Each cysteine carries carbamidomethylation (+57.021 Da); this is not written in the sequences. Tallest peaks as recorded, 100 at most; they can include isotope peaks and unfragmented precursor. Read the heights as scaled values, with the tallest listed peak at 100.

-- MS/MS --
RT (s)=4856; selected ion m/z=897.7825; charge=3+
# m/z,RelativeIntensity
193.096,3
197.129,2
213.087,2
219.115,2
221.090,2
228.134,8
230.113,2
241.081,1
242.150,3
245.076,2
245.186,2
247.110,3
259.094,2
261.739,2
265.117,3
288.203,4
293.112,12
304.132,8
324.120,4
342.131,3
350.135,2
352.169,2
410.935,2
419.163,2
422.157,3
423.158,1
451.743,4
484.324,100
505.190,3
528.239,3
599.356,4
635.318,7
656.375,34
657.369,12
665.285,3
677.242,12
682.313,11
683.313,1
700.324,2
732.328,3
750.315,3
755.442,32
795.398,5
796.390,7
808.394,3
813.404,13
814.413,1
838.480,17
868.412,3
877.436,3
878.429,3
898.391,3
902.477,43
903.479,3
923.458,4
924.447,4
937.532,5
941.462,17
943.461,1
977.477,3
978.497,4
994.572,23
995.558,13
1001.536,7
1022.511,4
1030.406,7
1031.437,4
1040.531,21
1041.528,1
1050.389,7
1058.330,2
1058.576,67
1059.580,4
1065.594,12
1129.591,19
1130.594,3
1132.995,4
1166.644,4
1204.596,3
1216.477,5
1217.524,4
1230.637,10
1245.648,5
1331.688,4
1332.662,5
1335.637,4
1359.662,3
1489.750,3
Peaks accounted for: 288.203 [y2], 484.324 [y4], 599.356 [y5], 656.375 [y6], 755.442 [y7], 902.477 [y8], 451.743 [y8^2], 1001.536 [y9], 1058.576 [y10], 1129.591 [y11], 1230.637 [y12], 228.134 [b2], 528.239 [b5], 700.324 [b7], 813.404 [b8], 941.462 [b9], 1040.531 [b10], 1332.662 [b12], 838.480 [y8-64], 994.572 [y10-64], 1166.644 [y12-64], 682.313 [b7-18], 795.398 [b8-18], 796.390 [b8-17], 923.458 [b9-18], 924.447 [b9-17], 1022.511 [b10-18], 197.129 [internal-PV], 213.087 [internal-DP], 219.115 [internal-VM[+15.9949]-28], 230.113 [internal-TAG], 241.081 [internal-EE-18], 242.150 [internal-IQ], 247.110 [internal-VM[+15.9949]], 259.094 [internal-EE], 265.117 [internal-YE-28], 293.112 [internal-YE], 304.132 [internal-GVM[+15.9949]], 419.163 [internal-M[+15.9949]VGD], 422.157 [internal-YEE], 423.158 [internal-YEE+i], 683.313 [b7-18+i], 814.413 [b8+i], 903.479 [y8+i], 1041.528 [b10+i], 1059.580 [y10+i], 1130.594 [y11+i]
Candidates, best first:
- INGDQATIQVYEETAGVM[+15.9949]VGDPVLR, 0.99
Modified residues: oxidation on M18 | Precursor mass error: +1.3 ppm | Cleavages seen: 17 of 24 | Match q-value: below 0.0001 | Neutral mass: 2690.326 Da | Stretches of unproven order: I1-N2, G3-Q5, A6-T7, Y11-E12, P22-V23, L24-R25

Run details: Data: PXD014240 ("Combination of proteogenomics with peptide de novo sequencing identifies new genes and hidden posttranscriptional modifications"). Sample origin: Sordaria macrospora. The proteins were cleaved with trypsin.